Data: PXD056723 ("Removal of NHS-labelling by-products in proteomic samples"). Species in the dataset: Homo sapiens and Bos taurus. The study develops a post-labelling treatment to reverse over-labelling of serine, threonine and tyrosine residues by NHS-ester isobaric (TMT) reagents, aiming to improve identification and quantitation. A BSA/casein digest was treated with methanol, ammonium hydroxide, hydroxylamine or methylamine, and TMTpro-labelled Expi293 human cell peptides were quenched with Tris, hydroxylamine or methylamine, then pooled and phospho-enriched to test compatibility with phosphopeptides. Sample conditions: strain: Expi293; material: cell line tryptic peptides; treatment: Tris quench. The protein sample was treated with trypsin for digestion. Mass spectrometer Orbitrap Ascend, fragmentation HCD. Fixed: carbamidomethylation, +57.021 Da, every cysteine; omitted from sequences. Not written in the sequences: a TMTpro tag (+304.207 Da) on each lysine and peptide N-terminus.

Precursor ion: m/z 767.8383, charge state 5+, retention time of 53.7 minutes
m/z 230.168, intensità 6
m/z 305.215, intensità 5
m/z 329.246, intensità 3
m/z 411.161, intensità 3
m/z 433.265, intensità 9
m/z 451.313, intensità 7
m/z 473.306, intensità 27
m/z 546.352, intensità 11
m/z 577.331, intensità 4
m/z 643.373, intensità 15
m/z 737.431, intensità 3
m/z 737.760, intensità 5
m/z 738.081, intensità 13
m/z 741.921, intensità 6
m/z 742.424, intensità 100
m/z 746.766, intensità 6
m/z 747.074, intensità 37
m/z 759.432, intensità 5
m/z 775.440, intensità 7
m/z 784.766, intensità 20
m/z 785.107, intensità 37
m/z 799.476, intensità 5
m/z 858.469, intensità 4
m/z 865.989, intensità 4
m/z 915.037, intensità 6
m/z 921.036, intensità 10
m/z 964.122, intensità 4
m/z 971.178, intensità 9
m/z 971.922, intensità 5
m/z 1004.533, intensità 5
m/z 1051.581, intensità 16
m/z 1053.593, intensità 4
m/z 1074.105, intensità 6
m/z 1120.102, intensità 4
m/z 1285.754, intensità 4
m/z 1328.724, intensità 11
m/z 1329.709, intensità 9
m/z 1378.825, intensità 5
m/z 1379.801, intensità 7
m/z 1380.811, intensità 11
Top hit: QLPSAGPDKNLVTGDHIPTPQDLPQRK [good, 90%]
Calculated mass: 3834.1574 Da | Matched intensity: 65% | Backbone bonds with an ion: 10 of 26 | Precursor neutral mass: 3834.155 Da | Residues whose order the peaks leave open: P3-L11, T13-D15, P18-T19, P20-D22, L23-R26
What each peak is: 451.31: y1, 473.31: y5++, 1285.75: y8, 643.37: y8++, 742.42: y10++, 1053.59: y16++, 433.27: b1, 546.35: b2, 915.04: b12++, 1051.58: b15++, 1120.10: b16++, 747.07: b16+++, 784.77: b17+++, 411.16: internal TGDH, 785.11: b17+++ iso1